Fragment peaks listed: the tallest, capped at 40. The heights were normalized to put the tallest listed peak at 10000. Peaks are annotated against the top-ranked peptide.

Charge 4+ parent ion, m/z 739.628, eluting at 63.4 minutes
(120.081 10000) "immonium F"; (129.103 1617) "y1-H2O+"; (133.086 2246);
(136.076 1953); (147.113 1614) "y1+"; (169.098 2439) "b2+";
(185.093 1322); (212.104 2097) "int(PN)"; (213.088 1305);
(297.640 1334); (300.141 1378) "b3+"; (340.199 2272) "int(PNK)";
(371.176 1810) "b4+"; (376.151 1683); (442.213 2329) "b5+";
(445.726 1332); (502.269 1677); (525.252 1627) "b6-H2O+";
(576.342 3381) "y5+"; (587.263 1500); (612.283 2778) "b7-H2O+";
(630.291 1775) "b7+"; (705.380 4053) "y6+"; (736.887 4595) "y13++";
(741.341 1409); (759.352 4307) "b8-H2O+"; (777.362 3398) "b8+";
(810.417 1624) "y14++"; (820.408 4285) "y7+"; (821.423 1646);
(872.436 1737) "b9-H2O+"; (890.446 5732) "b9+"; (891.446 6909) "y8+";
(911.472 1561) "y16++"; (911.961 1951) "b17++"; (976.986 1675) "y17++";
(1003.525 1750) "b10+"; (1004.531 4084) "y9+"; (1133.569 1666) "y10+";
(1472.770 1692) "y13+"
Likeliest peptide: PAMAATSFILMTTFPNKELADESQTLK (99%)
PTMs: none
Chemical formula: C131H211N31O42S2
Monoisotopic mass: 2954.4769 Da
Cleavages seen: 18 of 26
Protein: NSFL1 cofactor p47 (NSFL1C, Q9UNZ2)
Organism: Homo sapiens
Measured neutral mass: 2954.483 Da
Order taken from the database: P1-A2, T6-S7, P15-K17, S23-L26

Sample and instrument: The sample originates from Homo sapiens. The proteins underwent trypsin digestion. For these spectra the fragmentation method was HCD.